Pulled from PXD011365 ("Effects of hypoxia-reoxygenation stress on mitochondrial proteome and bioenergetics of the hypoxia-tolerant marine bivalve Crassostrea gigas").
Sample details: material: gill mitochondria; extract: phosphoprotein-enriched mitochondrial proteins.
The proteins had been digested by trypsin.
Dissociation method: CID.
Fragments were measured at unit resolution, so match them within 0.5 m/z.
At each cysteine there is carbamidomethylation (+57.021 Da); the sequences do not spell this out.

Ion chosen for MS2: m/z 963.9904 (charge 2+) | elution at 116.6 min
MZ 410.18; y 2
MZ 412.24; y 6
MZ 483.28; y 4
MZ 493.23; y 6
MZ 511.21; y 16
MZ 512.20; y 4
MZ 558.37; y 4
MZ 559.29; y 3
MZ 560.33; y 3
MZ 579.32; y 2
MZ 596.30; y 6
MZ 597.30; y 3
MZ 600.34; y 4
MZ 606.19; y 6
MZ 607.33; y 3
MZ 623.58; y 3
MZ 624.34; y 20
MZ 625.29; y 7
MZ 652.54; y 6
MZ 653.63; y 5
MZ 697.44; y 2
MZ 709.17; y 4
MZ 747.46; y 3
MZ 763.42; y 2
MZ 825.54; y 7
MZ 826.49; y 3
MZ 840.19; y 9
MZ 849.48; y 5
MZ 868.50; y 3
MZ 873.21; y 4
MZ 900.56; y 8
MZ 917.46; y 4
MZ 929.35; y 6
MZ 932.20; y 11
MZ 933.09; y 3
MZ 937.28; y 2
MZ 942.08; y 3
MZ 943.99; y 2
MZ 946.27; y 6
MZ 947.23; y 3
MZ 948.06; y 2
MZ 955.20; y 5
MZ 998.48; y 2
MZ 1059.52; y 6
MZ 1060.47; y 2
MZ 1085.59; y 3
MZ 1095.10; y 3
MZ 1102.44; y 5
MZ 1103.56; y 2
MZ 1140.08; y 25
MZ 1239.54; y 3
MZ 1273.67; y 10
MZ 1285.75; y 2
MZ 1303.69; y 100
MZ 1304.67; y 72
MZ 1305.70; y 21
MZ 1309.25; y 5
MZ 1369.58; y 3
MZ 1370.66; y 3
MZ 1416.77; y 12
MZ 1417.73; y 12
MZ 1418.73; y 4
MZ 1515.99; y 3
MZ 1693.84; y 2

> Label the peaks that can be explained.
558.37 y6+ | 825.54 y9+ +GPI | 1059.52 y11+ +SM[Oxidation] | 1303.69 y13+ +PF | 652.54 y13++ | 1416.77 y14+ +I | 840.19 y16++ +YV | 412.24 b3+ +TM[Oxidation]Y | 511.21 b4+ +V | 624.34 b5+ +I | 868.50 b7+ +PF | 1102.44 b9+ +SM[Oxidation] | 1369.58 b12+ +GPI | 1693.84 b16+ | 1285.75 y13-H2O+ | 493.23 b4-H2O+ | 596.30 a5+ | 512.20 b4+ 13C | 625.29 b5+ 13C | 826.49 y9+ 13C | 1060.47 y11+ 13C | 1103.56 b9+ 13C | 1304.67 y13+ 13C | 1417.73 y14+ 13C

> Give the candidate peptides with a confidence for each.
1. TM[Oxidation]YVIPFSM[Oxidation]GPIGGPLSK: 99%

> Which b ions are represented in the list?
b3, b4, b5, b7, b9, b12 and b16.

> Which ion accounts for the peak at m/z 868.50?
The identity of the m/z 868.50 peak is b7+: the first 7 residues (TMYVIPF), charge 1+.

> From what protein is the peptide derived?
phosphoenolpyruvate carboxykinase (GTP) (A0A8W8KGE8), residues 148 to 165; it is shared, with other genes numbering 3.